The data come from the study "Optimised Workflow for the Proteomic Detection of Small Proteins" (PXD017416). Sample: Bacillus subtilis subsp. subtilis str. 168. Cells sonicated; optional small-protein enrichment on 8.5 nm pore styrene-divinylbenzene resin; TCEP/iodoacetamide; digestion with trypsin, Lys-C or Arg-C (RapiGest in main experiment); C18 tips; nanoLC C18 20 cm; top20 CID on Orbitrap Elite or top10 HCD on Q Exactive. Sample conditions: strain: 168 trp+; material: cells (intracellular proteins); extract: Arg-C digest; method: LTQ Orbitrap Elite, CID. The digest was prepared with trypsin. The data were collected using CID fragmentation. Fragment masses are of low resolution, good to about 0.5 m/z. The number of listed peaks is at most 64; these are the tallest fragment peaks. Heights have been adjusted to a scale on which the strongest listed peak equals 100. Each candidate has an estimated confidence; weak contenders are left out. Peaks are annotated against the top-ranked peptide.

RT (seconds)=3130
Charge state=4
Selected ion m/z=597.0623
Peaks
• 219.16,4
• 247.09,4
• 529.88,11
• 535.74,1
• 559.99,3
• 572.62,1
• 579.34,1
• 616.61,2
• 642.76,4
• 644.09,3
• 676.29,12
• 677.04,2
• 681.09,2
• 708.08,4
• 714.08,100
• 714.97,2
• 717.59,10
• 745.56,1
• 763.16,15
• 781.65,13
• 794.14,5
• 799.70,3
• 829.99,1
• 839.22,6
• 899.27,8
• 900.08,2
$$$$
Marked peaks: 559.99 y9++, 794.14 y13++, 529.88 y13+++, 899.27 y15++ +PI, 676.29 y17+++ +TK, 714.08 y18+++ +I, 763.16 y19+++ +F, 247.09 b2 +VF, 781.65 b7-H2O, 219.16 a2
Best candidate: VFITKPIPEEIEAFIGEHC[Carbamidomethyl]R 0.99
Formula: C109H169N27O31S
Calculated monoisotopic mass: 2384.2199 Da
Precursor error: +0.1 ppm
Intensity explained: 79%
Bond coverage: 6 of 19
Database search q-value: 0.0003
Protein: Probable 2-ketogluconate reductase (yvcT, O32264)
Protein positions: 6-25
Neutral mass: 2384.220 Da
Order taken from the database: T4-K5, P6-I7, P8-I11, E12-R20